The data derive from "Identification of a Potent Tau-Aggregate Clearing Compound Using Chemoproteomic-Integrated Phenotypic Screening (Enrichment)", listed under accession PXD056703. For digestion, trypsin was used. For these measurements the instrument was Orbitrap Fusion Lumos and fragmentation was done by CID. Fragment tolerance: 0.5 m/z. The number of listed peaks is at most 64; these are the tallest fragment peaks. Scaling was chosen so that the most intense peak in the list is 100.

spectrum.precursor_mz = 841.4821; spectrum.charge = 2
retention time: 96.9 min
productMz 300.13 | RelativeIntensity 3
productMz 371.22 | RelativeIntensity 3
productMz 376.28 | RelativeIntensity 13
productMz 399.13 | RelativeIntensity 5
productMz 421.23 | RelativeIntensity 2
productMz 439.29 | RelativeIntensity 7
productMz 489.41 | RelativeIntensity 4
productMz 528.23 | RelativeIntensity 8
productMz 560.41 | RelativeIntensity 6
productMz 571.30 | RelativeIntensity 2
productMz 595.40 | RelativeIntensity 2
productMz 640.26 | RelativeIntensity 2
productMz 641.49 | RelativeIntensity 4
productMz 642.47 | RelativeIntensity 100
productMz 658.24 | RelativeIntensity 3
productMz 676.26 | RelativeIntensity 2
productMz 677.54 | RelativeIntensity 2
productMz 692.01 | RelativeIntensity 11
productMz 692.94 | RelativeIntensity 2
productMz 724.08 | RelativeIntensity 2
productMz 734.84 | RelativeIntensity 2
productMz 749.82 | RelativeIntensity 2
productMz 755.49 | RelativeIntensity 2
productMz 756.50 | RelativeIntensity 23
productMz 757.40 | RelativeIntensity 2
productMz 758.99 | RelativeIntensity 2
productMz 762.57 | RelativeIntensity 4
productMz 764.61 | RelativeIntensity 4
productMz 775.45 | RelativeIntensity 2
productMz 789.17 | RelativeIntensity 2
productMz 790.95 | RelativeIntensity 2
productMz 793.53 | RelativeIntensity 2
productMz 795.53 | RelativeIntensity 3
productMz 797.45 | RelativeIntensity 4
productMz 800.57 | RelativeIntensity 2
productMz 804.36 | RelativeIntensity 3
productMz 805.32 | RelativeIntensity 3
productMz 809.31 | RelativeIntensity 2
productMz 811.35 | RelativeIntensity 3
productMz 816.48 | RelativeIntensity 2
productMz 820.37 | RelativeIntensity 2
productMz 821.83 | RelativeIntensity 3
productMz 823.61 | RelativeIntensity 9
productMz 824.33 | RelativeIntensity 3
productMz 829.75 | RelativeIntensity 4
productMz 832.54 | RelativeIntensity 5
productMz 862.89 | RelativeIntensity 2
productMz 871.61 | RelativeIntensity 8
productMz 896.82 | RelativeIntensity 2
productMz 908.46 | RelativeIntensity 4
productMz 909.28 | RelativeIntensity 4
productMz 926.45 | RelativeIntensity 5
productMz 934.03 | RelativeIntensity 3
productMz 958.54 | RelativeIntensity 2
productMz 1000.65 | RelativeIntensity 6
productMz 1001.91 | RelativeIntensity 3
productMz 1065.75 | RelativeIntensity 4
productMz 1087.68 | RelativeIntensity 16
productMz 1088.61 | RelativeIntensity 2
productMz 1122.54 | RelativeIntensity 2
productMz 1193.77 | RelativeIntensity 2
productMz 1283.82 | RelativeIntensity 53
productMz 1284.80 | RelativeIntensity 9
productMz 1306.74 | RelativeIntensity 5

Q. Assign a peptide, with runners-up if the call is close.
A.
  EGLVPVSEDPVAIK(+229.16), 99%

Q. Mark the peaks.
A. y(1) at 376.28, y(2) at 489.41, y(3) at 560.41, y(5) at 756.50, y(6) at 871.61, y(7) at 1000.65, y(8) at 1087.68, y(10) at 1283.82, y(11)++ at 692.01, b(3) at 300.13, b(4) at 399.13, b(6) at 595.40, b(8) at 811.35, b(9) at 926.45, b(11) at 1122.54, b(13) at 1306.74, y(4)-H2O at 641.49, b(8)-H2O at 793.53, b(9)-H2O at 908.46, a(4) at 371.22, y(10)++ or y(4)-NH3 at 642.47, parent-H2O++ at 832.54, y(5) 13C at 757.40, y(8) 13C at 1088.61, y(10) 13C at 1284.80

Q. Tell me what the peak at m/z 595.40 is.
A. Peak at m/z 595.40, assigned b(6): the first 6 residues (EGLVPV), charge 1+.

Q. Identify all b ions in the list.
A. b3, b4, b6, b8, b9, b11 and b13.

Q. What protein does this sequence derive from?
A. Ubiquitin carboxyl-terminal hydrolase 10 (USP10, Q14694), residues 382 to 395.

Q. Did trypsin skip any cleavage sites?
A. Missed cleavages: none.